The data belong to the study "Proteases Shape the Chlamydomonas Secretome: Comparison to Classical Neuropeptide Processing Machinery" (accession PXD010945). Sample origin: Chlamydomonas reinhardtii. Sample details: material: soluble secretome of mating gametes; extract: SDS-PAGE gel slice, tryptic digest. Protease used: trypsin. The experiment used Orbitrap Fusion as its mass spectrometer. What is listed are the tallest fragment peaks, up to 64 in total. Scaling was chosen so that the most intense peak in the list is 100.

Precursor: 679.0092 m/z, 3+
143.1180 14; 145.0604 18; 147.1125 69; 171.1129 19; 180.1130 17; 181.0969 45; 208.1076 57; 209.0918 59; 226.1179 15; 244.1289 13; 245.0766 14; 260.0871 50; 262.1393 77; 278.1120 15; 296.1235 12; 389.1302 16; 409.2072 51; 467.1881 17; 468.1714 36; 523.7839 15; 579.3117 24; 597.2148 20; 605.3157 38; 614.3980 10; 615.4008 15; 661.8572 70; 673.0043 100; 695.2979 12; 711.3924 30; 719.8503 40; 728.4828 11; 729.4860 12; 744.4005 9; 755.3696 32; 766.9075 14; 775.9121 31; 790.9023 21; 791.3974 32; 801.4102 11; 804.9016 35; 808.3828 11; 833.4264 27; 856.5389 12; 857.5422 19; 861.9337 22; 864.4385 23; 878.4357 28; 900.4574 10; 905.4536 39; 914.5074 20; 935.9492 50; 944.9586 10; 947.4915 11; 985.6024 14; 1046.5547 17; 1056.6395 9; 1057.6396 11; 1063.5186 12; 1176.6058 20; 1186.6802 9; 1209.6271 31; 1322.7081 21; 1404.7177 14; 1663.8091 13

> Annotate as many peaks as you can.
int. AV-CO = 143.1180 | int. SG = 145.0604 | y1 = 147.1125 | int. AV = 171.1129 | b2-H2O = 208.1076 | b2-NH3 = 209.0918 | b2 = 226.1179 | y2-H2O = 244.1289 | int. DE = 245.0766 | int. SGD = 260.0871 | y2 = 262.1393 | b3-NH3 = 296.1235 | int. SGDE = 389.1302 | y3 = 409.2072 | b5-H2O = 467.1881 | b5-NH3 = 468.1714 | y9 2+ = 523.7839 | y5 = 579.3117 | b6-NH3 = 597.2148 | y10 2+ = 605.3157 | y11 2+ = 661.8572 | precursor-H2O 3+ = 673.0043 | b7-H2O = 695.2979 | y12 2+ = 711.3924 | b13-H2O 2+ = 719.8503 | b14-H2O 2+ = 755.3696 | y13-H2O 2+ = 766.9075 | y13 2+ = 775.9121 | y7 = 791.3974 | b15-H2O 2+ = 804.9016 | b8-H2O = 808.3828 | y14 2+ = 833.4264 | y15 2+ = 861.9337 | b16-H2O 2+ = 878.4357 | y16 2+ = 905.4536 | b17-H2O 2+ = 935.9492 | b17 2+ = 944.9586 | y8 = 947.4915 | y9 = 1046.5547 | y10 = 1209.6271 | y11 = 1322.7081

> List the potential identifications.
QPSGDEVLYVRPDAVFDK - 0.99

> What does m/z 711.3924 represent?
m/z 711.3924 is due to y12 2+, that is, the last 12 residues (VLYVRPDAVFDK), charge 2+.

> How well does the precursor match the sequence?
Expected m/z 679.0092; deviation 0.0 ppm.

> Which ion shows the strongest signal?
m/z 673.0043 = precursor-H2O 3+; the whole peptide after loss of water.

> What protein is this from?
glucose-6-phosphate 1-epimerase (Q9M6D7), residues 79 to 96; it is shared, with other genes numbering 1.